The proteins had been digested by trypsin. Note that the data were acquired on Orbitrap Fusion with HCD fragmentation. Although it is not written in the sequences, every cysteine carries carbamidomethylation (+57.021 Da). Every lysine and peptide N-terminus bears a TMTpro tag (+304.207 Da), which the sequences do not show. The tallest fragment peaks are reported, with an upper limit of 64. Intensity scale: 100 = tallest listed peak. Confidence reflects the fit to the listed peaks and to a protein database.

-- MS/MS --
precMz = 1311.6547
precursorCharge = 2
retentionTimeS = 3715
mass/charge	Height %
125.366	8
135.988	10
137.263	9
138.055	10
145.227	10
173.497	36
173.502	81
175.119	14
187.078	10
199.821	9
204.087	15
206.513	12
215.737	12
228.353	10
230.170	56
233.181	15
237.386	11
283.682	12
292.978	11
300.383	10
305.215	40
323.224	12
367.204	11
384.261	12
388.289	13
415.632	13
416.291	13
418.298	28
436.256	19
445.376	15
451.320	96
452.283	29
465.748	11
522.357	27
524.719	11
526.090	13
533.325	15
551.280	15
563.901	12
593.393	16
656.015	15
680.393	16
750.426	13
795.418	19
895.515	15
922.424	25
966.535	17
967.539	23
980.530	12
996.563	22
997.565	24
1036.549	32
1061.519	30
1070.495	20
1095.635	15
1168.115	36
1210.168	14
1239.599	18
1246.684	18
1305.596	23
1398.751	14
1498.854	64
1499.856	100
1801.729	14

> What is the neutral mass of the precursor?
2621.295 Da. Working: subtract the proton mass 1.00728 from the m/z, then multiply by 2.

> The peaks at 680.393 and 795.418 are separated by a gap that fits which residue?
The residue mass of aspartate (D) is 115.027, which matches the gap of 115.025.

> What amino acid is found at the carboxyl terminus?
K (lysine).

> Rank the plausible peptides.
FLDDEHEDAPLPTEEEK
Confidence: high, 99%

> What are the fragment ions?
y1 451.320
y6 1036.549
y8 1246.684
b1 452.283
b3 680.393
b4 795.418
b6 1061.519
b8 1305.596
whole tag 305.215